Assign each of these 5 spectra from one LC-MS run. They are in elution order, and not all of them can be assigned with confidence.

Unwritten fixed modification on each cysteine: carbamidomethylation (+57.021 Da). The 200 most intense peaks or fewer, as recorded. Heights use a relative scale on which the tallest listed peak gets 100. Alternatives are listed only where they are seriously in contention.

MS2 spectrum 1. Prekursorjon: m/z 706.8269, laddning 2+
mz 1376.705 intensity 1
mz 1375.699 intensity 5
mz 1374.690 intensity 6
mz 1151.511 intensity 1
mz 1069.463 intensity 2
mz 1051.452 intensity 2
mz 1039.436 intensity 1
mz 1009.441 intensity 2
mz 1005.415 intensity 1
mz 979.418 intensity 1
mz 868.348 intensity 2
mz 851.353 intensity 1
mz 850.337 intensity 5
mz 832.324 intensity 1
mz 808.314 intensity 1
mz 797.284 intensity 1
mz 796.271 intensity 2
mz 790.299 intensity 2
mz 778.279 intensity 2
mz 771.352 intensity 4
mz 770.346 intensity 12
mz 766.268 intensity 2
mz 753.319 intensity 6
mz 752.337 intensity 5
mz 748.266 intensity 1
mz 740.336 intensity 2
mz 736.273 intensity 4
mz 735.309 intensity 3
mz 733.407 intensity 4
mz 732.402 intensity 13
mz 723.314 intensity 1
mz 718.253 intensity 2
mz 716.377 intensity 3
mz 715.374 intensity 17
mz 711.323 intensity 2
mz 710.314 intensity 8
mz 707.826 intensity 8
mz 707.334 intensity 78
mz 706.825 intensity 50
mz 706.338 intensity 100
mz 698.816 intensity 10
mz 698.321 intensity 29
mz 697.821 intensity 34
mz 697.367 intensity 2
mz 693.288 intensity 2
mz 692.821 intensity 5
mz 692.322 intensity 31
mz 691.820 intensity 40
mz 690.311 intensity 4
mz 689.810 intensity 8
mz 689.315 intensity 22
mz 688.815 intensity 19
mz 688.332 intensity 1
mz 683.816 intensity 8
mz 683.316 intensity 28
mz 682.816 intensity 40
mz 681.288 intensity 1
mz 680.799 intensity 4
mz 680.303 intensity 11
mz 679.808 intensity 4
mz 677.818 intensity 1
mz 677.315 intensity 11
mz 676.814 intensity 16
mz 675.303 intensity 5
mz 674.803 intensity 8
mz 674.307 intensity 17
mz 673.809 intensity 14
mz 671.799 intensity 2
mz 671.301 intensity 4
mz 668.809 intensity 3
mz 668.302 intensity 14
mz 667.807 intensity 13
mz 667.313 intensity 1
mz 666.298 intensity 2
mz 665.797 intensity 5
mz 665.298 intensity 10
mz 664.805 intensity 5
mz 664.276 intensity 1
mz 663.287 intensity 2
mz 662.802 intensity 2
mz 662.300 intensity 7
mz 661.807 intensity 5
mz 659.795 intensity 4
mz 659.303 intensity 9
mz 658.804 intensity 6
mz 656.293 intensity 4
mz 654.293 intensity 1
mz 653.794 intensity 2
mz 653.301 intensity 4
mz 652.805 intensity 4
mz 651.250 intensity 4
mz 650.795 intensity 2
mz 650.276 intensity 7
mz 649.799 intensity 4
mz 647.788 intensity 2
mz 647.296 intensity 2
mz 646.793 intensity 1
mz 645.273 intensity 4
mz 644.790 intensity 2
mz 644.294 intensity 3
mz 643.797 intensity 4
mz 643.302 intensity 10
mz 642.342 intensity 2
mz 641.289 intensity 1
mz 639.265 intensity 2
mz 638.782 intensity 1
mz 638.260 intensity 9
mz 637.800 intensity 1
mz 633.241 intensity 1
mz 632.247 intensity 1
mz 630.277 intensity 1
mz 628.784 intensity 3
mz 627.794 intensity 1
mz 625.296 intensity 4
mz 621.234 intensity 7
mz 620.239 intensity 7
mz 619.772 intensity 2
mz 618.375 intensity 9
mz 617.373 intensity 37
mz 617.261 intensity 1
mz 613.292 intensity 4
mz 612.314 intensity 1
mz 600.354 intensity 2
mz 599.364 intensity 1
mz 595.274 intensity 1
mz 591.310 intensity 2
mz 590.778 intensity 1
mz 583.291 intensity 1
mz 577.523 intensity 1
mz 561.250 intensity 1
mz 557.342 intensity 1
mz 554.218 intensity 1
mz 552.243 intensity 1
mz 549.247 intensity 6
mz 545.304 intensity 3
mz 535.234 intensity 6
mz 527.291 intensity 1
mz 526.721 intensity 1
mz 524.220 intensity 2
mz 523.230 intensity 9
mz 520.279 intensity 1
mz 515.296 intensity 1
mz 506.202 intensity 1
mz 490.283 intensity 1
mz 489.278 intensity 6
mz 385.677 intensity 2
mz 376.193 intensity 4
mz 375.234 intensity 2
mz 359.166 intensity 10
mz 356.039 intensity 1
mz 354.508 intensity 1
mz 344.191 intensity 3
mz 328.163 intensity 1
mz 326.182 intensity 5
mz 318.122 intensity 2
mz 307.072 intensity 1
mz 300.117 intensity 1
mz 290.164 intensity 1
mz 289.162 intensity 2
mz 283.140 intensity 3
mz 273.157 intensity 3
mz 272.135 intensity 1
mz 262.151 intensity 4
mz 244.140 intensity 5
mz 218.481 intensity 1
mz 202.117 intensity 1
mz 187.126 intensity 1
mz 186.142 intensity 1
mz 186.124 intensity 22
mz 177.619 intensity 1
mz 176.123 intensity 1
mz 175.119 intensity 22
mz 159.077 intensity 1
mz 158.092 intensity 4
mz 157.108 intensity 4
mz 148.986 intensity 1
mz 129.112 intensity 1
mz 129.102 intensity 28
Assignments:
prec++ M+1	707.334
prec++	706.825
y5	617.373
prec-H2O++	697.821
prec-H2O++ M+1	698.321
y1	175.119
y6	770.346
y3-NH3	359.166
b7	643.302
y5 M+1	618.375
y12-H2O++	662.300
y6-NH3	753.319
y4	489.278
y9++	535.234
y2-H2O	244.140
b4-H2O	326.182
y6-H2O	752.337
y1-NH3	158.092
y12++	671.301
y2	262.151
y1-H2O	157.108
b7-H2O	625.296
y3	376.193
y6 M+1	771.352
int SGK	273.157
b4	344.191
b8	796.271
y12++ M+1	671.799
y9	1069.463
y7-NH3	868.348
b8-H2O	778.279
y9-H2O	1051.452
y5-NH3	600.354
b12++	619.772
y6++	385.677
y12-H2O++ M+1	662.802
y1 M+1	176.123
y5-H2O	599.364
int PSD	300.117
imm. R	129.112
y11++	627.794
y9-NH3++	526.721
b11	1151.511
int SDD(ca)	356.039
y4 M+1	490.283
b2	159.077
Peptide call: ASGKPSDDKLNSR and a calcium ion in place of two protons (+37.947 Da), position not fixed by the fragments
Probability correct: 90%
Observed mass: 1411.639 Da

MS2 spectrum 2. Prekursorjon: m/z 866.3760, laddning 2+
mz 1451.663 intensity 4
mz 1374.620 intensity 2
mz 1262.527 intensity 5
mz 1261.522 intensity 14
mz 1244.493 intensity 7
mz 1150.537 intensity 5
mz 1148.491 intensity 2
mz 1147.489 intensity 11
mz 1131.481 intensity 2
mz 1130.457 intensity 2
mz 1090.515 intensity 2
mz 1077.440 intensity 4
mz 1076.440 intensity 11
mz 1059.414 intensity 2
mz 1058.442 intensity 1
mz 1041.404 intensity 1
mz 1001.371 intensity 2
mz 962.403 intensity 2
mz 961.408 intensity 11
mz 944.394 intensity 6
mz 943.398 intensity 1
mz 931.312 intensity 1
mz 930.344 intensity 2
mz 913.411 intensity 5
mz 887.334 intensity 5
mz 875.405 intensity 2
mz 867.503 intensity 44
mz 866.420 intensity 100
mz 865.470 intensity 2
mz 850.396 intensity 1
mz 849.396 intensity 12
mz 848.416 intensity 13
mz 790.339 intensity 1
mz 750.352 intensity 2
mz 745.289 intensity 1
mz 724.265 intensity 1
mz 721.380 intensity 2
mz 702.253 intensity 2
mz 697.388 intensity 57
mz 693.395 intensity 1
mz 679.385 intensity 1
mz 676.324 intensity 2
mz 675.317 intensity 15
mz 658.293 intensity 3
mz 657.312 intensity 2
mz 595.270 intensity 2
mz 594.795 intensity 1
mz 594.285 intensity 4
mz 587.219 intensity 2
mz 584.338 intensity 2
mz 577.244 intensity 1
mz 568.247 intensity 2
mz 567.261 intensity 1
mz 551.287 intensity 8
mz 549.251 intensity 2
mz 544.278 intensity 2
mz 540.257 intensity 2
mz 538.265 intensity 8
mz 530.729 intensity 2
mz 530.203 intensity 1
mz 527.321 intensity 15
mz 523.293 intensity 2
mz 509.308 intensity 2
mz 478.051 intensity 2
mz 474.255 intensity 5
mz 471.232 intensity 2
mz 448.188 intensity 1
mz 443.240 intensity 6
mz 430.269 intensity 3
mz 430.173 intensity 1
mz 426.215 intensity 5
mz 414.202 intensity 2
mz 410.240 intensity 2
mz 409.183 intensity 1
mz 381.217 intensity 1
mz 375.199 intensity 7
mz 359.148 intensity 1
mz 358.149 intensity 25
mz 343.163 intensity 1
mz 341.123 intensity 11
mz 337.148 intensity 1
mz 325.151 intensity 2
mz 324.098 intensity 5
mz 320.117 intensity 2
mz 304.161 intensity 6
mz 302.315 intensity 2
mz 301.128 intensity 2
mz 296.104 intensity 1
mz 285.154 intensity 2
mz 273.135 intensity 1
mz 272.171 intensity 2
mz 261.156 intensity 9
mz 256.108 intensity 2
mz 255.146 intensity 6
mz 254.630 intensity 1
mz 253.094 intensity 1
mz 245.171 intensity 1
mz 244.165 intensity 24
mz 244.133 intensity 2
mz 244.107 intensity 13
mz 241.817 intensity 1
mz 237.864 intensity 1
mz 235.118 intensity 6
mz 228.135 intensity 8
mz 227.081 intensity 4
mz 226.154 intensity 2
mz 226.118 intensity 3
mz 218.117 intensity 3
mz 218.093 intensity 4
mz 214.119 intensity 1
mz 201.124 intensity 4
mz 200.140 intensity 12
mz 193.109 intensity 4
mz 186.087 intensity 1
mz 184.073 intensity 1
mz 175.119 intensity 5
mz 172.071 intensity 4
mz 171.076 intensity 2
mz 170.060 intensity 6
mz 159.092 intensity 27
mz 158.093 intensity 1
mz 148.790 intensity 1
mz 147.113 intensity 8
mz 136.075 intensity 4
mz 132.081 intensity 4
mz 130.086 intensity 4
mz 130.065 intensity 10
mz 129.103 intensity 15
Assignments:
imm. W	159.092
b3	358.149
y1-H2O	129.103
y5	675.317
y11	1261.522
b2	244.107
b3-NH3	341.123
y9	1076.440
y8	961.408
y10	1147.489
y2	261.156
y4	538.265
y1	147.113
y3	375.199
y11-NH3	1244.493
a4	443.240
y8-NH3	944.394
y11 M+1	1262.527
y9 M+1	1077.440
imm. Y	136.075
y1-NH3	130.086
y5-NH3	658.293
y8 M+1	962.403
b4	471.232
y9-NH3	1059.414
y2-NH3	244.133
y10-NH3	1130.457
int GNI	285.154
y12	1374.620
y10 M+1	1148.491
int INAN(deam)	414.202
y5 M+1	676.324
b5-NH3	568.247
y9-H2O	1058.442
y6	790.339
y8-H2O	943.398
y9-NH3++	530.203
b5-H2O	567.261
Peptide call: WGNINAN(deam)GNDHYNNK
Probability correct: 99%
Matched intensity: 34%
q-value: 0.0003
Observed mass: 1730.737 Da

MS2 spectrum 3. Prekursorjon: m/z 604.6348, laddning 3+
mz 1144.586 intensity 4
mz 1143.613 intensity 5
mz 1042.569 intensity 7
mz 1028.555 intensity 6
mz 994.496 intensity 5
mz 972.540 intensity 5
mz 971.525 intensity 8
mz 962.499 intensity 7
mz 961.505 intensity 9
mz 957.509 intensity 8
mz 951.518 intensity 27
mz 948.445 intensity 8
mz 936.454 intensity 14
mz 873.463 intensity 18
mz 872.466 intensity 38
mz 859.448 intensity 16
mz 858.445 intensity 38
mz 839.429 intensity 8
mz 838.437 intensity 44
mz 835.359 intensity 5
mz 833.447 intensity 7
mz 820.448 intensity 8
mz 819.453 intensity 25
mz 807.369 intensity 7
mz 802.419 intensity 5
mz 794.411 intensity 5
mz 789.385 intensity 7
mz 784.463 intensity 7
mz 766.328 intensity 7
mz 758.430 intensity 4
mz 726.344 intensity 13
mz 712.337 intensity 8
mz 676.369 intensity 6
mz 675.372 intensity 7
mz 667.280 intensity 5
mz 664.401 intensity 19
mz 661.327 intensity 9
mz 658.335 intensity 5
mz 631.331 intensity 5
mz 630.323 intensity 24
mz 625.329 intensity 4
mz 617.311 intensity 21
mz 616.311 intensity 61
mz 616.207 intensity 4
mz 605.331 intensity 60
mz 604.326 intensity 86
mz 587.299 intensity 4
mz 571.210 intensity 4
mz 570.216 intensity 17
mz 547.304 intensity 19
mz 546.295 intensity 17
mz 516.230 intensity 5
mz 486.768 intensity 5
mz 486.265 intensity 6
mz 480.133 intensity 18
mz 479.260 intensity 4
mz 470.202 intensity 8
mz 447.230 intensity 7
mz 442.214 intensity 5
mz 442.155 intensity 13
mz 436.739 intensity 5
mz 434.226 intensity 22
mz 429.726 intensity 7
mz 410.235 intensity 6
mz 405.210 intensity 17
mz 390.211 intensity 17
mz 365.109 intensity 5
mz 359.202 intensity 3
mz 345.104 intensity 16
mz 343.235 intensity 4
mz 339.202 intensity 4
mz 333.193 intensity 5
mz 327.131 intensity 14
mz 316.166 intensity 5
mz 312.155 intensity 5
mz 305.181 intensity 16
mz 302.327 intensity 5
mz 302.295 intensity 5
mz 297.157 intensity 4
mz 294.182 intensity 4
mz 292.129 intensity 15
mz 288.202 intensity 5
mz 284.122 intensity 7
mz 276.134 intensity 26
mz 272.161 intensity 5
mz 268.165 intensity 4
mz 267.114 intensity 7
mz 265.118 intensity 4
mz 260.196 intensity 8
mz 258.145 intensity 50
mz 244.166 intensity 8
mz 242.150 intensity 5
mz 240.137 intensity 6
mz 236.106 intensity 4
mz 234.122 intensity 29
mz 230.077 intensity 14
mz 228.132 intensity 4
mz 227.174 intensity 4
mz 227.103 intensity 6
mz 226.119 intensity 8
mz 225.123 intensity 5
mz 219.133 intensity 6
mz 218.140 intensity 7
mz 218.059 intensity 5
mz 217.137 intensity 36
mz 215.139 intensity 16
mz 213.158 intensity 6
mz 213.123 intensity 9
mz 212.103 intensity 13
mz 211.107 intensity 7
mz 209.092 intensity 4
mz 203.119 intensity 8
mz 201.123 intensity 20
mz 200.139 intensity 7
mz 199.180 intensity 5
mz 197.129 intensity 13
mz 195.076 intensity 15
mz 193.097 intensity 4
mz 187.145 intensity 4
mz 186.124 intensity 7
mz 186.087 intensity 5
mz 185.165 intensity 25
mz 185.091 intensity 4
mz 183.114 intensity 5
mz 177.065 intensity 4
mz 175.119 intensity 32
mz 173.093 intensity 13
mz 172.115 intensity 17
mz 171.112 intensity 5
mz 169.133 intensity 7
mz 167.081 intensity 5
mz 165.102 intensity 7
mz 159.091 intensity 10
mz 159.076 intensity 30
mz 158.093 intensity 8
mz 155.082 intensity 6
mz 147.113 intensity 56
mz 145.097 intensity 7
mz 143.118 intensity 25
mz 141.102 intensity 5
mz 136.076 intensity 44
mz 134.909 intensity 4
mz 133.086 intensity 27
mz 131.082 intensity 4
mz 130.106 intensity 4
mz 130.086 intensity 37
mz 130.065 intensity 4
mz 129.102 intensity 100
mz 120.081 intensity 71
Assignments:
y1-H2O	129.102
y5	616.311
y1	147.113
y8	858.445
y1-NH3	130.086
y5 M+1	617.311
y3	390.211
b5	570.216
y8 M+1	859.448
b2-NH3	195.076
b2	212.103
imm. W	159.091
y9	957.509
y8++	429.726
b7-H2O	766.328
y10	1028.555
y2-NH3	316.166
y2	333.193
y9++	479.260
y1-H2O M+1	130.106
Peptide call: NPND(me)DLTAVGGKPEGWK
Probability correct: 30%
Alternative assignments: NPNDDLTAVGGKPE(me)GWK (prob. 25%); NPNDD(me)LTAVGGKPEGWK (prob. 25%); NPNDDLTAVGGK(me)PEGWK (prob. 10%); anything else (prob. 10%)
Observed mass: 1810.883 Da

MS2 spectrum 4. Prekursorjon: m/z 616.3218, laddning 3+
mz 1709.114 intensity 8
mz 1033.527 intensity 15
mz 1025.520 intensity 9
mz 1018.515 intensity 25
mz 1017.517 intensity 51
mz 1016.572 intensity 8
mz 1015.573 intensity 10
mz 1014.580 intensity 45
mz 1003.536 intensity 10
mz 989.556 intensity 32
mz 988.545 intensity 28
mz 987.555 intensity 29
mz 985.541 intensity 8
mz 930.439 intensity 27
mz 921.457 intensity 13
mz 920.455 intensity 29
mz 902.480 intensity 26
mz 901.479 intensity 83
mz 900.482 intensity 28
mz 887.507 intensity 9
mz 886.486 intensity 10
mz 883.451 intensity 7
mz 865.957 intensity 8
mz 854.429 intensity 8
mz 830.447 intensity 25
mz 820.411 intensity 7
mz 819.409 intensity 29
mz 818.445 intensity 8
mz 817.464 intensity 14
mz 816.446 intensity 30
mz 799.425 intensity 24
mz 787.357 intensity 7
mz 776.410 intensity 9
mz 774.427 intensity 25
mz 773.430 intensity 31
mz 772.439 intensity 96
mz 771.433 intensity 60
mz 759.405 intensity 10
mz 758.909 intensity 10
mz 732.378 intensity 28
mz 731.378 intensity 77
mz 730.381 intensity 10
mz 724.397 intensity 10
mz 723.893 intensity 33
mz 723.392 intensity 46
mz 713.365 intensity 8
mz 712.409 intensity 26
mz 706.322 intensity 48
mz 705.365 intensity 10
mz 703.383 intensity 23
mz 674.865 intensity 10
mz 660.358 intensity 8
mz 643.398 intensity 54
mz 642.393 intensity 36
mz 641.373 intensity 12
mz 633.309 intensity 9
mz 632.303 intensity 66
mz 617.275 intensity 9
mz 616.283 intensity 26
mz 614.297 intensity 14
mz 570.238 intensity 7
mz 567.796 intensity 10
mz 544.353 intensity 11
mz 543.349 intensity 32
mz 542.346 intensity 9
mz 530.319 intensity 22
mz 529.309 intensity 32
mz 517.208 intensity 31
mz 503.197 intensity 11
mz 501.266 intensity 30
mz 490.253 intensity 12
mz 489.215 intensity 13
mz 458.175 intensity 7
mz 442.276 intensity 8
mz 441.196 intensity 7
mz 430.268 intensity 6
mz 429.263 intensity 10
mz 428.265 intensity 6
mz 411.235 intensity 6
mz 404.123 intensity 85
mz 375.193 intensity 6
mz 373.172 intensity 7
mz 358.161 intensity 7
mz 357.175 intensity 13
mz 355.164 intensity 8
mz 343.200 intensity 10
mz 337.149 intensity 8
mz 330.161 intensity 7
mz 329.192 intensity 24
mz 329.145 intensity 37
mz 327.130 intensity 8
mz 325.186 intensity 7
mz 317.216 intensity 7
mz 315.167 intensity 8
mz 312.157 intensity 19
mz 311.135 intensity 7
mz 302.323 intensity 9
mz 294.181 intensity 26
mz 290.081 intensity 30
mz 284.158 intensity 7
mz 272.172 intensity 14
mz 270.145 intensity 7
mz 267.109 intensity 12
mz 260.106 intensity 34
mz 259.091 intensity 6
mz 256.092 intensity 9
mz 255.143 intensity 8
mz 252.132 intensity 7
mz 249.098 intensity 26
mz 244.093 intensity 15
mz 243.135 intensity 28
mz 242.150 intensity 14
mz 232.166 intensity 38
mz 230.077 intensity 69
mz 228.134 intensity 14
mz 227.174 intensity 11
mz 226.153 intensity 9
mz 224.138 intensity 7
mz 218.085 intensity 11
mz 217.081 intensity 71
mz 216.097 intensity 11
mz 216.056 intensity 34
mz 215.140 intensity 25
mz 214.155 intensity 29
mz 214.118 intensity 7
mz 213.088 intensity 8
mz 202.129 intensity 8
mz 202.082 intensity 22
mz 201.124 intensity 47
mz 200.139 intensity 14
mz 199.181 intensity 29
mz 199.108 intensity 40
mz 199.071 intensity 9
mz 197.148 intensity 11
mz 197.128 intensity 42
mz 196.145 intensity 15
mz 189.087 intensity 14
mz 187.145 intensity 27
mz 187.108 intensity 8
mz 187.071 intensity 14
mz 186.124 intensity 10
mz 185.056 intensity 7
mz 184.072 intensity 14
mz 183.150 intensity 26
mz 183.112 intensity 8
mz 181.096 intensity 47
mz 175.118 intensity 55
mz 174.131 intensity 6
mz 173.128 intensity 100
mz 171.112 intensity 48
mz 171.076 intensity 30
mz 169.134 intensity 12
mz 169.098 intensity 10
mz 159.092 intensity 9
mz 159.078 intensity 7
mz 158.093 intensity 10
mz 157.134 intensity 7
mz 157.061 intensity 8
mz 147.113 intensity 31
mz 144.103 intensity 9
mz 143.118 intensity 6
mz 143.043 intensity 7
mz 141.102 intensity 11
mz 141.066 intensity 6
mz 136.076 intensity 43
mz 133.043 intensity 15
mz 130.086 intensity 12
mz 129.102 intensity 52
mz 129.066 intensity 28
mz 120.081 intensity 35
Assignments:
b7	731.378
b6	632.303
y1-H2O	129.102
y9	1017.517
y6	706.322
y2-NH3	201.124
y13++	723.392
y13++ M+1	723.893
y1	147.113
b5	501.266
y7	819.409
y8	920.455
b7 M+1	732.378
b8	830.447
y9 M+1	1018.515
a7	703.383
b6-H2O	614.297
y2-H2O	200.139
y8 M+1	921.457
y1-NH3	130.086
y4	490.253
b2-NH3	169.098
y3-H2O	343.200
b2	186.124
y13++ M+2	724.397
b6 M+1	633.309
y2-NH3 M+1	202.129
b7-H2O	713.365
b3	315.167
y7 M+1	820.411
Peptide call: KGESVMVVPTLSEEE(me)AK
Probability correct: 30%
Alternative assignments: anything else (prob. 70%)
Observed mass: 1845.944 Da

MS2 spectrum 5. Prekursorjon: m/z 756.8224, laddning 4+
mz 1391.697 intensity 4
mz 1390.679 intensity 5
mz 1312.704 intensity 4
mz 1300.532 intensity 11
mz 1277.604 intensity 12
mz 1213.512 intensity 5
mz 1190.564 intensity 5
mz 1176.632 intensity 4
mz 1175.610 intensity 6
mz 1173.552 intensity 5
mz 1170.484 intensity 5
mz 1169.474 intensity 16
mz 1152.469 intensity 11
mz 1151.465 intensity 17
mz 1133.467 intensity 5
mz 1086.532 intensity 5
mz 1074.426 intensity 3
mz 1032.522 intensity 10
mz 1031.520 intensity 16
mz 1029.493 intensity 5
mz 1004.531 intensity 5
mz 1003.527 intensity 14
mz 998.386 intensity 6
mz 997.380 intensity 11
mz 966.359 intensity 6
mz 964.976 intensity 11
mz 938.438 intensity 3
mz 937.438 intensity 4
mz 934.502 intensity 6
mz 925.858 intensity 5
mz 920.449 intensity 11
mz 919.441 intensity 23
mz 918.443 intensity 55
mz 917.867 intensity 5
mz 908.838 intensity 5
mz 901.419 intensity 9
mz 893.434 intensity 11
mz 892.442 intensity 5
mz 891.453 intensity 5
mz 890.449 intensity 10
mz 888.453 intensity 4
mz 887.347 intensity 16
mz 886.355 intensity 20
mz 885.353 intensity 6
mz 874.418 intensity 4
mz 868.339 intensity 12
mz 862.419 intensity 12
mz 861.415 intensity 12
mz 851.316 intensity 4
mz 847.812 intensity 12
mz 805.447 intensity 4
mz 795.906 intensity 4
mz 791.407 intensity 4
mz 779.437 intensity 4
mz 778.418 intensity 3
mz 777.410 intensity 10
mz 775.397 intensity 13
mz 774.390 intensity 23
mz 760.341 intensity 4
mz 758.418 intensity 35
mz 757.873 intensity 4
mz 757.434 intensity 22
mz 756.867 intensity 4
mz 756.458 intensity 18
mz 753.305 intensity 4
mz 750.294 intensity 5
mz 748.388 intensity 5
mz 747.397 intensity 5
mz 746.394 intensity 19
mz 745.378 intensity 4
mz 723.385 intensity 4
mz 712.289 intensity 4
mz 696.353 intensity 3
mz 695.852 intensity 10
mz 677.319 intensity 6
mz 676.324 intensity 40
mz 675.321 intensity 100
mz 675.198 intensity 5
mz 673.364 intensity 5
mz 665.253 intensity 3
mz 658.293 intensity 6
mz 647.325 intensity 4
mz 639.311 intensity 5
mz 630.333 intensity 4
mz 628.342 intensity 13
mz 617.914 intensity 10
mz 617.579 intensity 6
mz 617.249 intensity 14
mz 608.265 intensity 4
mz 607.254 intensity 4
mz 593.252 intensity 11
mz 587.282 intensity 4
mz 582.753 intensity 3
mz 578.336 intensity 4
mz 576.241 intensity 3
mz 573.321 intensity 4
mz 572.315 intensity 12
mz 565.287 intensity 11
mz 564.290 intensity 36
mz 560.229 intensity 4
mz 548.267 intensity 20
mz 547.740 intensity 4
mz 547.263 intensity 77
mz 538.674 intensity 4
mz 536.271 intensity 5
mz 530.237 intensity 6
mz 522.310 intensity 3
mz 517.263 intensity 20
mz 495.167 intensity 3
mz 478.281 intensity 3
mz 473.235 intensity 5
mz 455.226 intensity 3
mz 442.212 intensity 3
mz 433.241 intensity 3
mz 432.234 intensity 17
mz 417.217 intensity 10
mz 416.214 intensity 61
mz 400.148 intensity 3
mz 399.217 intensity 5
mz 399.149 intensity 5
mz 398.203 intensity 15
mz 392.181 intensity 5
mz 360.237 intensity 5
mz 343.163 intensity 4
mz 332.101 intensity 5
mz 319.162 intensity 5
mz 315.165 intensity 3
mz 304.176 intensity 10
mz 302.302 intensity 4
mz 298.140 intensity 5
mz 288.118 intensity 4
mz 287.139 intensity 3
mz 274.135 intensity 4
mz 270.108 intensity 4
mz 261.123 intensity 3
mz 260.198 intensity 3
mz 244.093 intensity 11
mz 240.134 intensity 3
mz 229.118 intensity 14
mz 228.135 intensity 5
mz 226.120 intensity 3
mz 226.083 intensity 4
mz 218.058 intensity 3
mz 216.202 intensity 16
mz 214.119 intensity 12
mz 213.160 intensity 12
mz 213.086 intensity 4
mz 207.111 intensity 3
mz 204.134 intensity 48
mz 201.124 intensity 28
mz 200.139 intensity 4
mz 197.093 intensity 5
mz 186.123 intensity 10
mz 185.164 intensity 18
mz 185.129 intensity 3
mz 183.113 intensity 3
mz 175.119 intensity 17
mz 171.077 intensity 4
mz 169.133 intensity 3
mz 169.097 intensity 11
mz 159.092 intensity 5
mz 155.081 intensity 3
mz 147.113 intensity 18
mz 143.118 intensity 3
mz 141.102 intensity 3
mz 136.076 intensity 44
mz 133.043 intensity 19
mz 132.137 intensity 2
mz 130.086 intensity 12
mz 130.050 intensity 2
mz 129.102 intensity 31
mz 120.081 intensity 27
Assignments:
b5	675.321
b4	547.263
y4	416.214
b8	918.443
y2	204.134
imm. Y	136.076
b5 M+1	676.324
y1-H2O	129.102
imm. F	120.081
b8 M+1	919.441
b6	774.390
y5	517.263
b4 M+1	548.267
imm. C(cam)	133.043
a6	746.394
y1	147.113
b3	432.234
b9	1031.520
y4-H2O	398.203
a9	1003.527
b6 M+1	775.397
b7	861.415
y1-NH3	130.086
b7 M+1	862.419
int QD	244.093
int PA	169.097
y18++	997.380
b8 M+2	920.449
a8	890.449
y2-H2O	186.123
y7	777.410
b2	304.176
b9 M+1	1032.522
y4 M+1	417.217
b8-NH3	901.419
b5-NH3	658.293
b4-NH3	530.237
y8	892.442
a6 M+1	747.397
int QV	228.135
y11	1213.512
y14++	750.294
int CGN	332.101
b10-H2O	1173.552
a8 M+1	891.453
y3	319.162
a9 M+1	1004.531
a5	647.325
int DP	213.086
int GDP	270.108
y11++	607.254
int QV-CO	200.139
b10-H2O++	587.282
int DQV	343.163
b4++	274.135
int CGNY	495.167
b3 M+1	433.241
y7 M+1	778.418
int QVS	315.165
int CG	218.058
int PA-CO	141.102
Peptide call: RFQDQVSGLCGNYNGDPADDFLTPDGK, carrying a calcium ion in place of two protons (+37.947 Da) at an undetermined site
Probability correct: 90%
Observed mass: 3023.260 Da

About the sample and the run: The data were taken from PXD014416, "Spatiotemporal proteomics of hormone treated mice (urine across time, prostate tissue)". The sample is from Mus musculus. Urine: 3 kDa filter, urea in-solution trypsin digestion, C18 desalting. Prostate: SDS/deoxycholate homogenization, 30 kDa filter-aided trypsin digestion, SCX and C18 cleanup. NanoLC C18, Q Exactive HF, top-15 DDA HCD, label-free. Protease: trypsin. Peptides were fragmented with HCD.